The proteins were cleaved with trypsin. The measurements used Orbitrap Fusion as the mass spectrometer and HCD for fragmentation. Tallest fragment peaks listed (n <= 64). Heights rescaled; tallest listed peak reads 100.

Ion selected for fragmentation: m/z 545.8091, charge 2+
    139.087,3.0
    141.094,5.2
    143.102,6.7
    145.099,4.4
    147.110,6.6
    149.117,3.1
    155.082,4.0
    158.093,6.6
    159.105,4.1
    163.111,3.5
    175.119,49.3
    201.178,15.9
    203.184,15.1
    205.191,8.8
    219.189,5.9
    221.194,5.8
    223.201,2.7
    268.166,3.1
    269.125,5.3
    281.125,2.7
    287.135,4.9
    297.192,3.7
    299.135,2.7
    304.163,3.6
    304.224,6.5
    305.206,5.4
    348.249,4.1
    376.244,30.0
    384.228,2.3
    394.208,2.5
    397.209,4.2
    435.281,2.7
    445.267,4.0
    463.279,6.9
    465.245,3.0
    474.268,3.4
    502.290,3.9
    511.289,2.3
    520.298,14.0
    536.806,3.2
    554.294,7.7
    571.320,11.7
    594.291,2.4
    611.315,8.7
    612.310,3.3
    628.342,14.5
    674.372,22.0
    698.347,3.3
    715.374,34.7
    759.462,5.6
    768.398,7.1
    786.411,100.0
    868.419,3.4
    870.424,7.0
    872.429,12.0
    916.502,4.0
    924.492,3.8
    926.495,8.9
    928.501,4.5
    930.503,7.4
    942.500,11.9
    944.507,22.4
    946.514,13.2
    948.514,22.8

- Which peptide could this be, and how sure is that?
  1. (itraq8)-ASGPGLER - 0.99

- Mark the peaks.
  175.119 y1; 304.163 y2; 474.268 y4; 571.320 y5; 628.342 y6; 715.374 y7; 376.244 b1; 463.279 b2; 520.298 b3; 674.372 b5; 916.502 b7; 158.093 y1-NH3; 287.135 y2-NH3; 554.294 y5-NH3; 611.315 y6-NH3; 698.347 y7-NH3; 445.267 b2-H2O; 502.290 b3-H2O; 348.249 a1; 435.281 a2; 536.806 prec-H2O 2+; 268.166 PGL internal; 299.135 SGPG internal; 397.209 PGLE internal

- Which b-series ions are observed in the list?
  b1, b2, b3, b5 and b7.

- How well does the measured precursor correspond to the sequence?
  From the calculated m/z, 545.8115, an error of -4.5 ppm follows.